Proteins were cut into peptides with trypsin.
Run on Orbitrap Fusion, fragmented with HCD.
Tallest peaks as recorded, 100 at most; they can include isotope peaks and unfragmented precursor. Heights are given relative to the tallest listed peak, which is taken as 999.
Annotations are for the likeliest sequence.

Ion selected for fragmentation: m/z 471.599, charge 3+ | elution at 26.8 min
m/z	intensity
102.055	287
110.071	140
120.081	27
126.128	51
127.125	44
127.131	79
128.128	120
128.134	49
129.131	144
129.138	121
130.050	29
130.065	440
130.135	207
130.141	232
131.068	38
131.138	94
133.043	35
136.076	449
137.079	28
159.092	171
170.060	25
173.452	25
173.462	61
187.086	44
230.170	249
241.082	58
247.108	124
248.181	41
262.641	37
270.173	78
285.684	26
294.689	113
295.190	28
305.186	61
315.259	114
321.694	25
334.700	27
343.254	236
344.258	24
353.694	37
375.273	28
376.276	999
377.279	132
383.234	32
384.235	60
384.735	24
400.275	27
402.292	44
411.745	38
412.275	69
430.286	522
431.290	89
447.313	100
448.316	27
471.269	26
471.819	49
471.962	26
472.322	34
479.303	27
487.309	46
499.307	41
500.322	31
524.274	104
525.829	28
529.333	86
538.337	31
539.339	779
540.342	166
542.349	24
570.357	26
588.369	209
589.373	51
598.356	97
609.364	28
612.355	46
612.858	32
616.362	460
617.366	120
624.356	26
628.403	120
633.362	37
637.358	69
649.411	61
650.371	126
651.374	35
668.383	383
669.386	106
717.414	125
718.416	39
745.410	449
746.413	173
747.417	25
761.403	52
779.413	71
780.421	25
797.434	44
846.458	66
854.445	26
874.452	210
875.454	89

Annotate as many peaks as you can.
376.276: y1 | 539.339: y2 | 270.173: y2²⁺ | 668.383: y3 | 343.254: b1 | 430.286: b2 | 616.362: b3 | 745.410: b4 | 874.452: b5 | 650.371: y3-H2O | 779.413: y4-H2O | 412.275: b2-H2O | 598.356: b3-H2O | 315.259: a1 | 402.292: a2 | 588.369: a3 | 717.414: a4 | 846.458: a5 | 102.055: immonium E | 136.076: immonium Y | 159.092: immonium W | 230.170: cleaved tag | 126.128: reporter | 127.125: reporter | 127.131: reporter | 128.128: reporter | 128.134: reporter | 129.131: reporter | 129.138: reporter | 130.135: reporter | 130.141: reporter | 131.138: reporter | 137.079: immonium Y iso1 | 344.258: b1 iso1 | 377.279: y1 iso1 | 431.290: b2 iso1 | 540.342: y2 iso1 | 589.373: a3 iso1 | 617.366: b3 iso1 | 651.374: y3-H2O iso1 | 669.386: y3 iso1 | 718.416: a4 iso1 | 746.413: b4 iso1 | 747.417: b4 iso2 | 780.421: y4-H2O iso1 | 875.454: b5 iso1

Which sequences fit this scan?
[+229.1629]-ISWEEYK[+229.1629]
ID confidence: 99%

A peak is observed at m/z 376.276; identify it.
The peak at m/z 376.276 belongs to y1, i.e. the last residue (K), charge 1+.

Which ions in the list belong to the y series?
y1, y2 and y3.